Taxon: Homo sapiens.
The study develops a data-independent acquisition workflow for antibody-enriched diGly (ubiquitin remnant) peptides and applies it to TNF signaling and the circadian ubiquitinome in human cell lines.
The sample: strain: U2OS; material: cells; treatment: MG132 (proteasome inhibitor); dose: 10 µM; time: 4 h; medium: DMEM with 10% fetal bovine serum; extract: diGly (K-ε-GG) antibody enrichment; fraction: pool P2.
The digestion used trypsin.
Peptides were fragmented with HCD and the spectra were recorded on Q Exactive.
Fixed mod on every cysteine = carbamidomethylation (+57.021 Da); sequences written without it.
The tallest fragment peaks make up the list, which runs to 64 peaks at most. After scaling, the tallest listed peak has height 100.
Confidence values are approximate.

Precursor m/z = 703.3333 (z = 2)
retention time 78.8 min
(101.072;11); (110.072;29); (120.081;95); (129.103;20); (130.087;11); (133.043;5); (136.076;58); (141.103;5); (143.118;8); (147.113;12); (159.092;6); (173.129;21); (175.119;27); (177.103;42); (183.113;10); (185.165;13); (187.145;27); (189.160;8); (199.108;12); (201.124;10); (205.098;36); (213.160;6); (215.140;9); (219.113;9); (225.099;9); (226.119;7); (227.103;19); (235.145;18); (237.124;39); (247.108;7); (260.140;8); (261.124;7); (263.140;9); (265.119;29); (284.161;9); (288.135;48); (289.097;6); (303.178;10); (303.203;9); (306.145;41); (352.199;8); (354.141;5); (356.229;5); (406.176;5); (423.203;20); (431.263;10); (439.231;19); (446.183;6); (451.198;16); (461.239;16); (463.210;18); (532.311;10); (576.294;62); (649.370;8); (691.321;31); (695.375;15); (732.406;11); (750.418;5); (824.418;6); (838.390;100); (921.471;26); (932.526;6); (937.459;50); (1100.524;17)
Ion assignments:
- 175.119: y(1)
- 303.178: y(2)
- 463.210: y(3)
- 576.294: y(4)
- 691.321: y(5)
- 838.390: y(6)
- 937.459: y(7)
- 1100.524: y(8)
- 205.098: b(2)
- 306.145: b(3)
- 446.183: y(3)-NH3
- 288.135: b(3)-H2O
- 451.198: b(4)-H2O
- 177.103: a(2)
- 235.145: int. YV-CO
- 237.124: int. TY-CO
- 247.108: int. TY-H2O
- 263.140: int. YV
- 265.119: int. TY
- 289.097: int. CQ
- 101.072: imm. Q
- 120.081: imm. F
- 133.043: imm. C(cam)
- 136.076: imm. Y
Sequence: GFTYVFDLCQR
Match confidence: 0.99
Modifications: only the fixed ones
Molecular formula: C64H92N16O18S
Mass error: +1.7 ppm
Matched intensity: 63%
Bonds covered: 9 of 10
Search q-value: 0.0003
Organism: Homo sapiens
Precursor neutral mass: 1404.652 Da
Stretches of unproven order: G1-F2